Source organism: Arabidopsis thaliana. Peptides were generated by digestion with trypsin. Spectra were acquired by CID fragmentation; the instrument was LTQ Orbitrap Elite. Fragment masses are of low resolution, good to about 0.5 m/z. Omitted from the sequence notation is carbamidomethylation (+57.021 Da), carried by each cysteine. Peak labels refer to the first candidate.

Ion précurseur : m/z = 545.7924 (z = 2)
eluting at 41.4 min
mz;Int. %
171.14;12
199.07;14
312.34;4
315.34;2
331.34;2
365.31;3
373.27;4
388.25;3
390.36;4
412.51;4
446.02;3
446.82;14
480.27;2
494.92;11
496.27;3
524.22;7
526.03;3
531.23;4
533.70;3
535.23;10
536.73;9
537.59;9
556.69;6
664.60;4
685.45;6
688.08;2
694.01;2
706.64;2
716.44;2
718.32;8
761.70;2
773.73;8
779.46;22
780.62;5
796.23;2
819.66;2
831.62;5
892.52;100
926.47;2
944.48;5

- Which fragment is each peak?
  171.14 -> a2, 199.07 -> b2, 312.34 -> b3, 331.34 -> y3, 388.25 -> y4, 390.36 -> y7²⁺, 446.82 -> y8²⁺, 535.23 -> y5, 536.73 -> precursor-H2O²⁺, 664.60 -> y6, 685.45 -> b6-H2O, 779.46 -> y7, 780.62 -> y7 isotope, 892.52 -> y8, 926.47 -> b9-H2O, 944.48 -> b9

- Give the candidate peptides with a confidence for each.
  * VVLDEFGSPK, probability 99%

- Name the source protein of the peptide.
  Chaperonin 60 subunit alpha 1, chloroplastic (CPN60A1, P21238), residues 83 to 92 (shared; other genes: 1).

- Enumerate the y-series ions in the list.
  y3, y4, y5, y6, y7 and y8.